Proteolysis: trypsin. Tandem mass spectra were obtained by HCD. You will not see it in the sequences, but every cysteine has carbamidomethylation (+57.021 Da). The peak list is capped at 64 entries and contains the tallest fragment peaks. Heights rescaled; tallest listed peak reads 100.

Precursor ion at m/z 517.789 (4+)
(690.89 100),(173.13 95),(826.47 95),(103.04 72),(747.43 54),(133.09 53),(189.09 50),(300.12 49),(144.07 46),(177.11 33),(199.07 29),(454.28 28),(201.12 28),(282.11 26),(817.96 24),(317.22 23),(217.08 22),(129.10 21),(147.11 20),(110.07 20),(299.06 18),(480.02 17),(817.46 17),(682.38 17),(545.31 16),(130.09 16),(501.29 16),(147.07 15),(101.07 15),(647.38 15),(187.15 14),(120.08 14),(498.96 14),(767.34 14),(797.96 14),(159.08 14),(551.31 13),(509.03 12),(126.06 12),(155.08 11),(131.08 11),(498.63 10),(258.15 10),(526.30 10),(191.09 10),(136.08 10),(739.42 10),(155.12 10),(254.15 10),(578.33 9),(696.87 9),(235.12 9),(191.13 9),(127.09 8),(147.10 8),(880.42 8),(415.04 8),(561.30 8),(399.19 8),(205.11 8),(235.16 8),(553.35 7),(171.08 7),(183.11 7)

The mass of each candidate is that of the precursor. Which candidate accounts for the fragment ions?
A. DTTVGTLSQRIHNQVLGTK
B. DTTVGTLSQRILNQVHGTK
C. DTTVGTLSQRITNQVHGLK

Option C: DTTVGTLSQRITNQVHGLK. Match counts for b and y ions: 9 for A, 9 for B and 12 for C.

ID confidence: 99%
Fragment assignments: 101.07 = imm. Q; 110.07 = imm. H; 129.10 = y1-H2O; 130.09 = y1-NH3; 131.08 = internal-GT-CO; 147.11 = y1; 159.08 = internal-GT; 173.13 = internal-TV-CO; 183.11 = internal-TV-H2O; 189.09 = a2; 199.07 = b2-H2O; 201.12 = internal-TV; 217.08 = b2; 258.15 = internal-TVG; 300.12 = b3-H2O; 317.22 = y3; 399.19 = b4-H2O; 454.28 = y4; 498.63 = y13+++; 498.96 = y13+++ isotope; 551.31 = y15+++; 553.35 = y5; 647.38 = y11++; 682.38 = y12-NH3++; 690.89 = y12++; 747.43 = y13++; 797.96 = y14++; 817.46 = y15-H2O++; 817.96 = y15-NH3++; 826.47 = y15++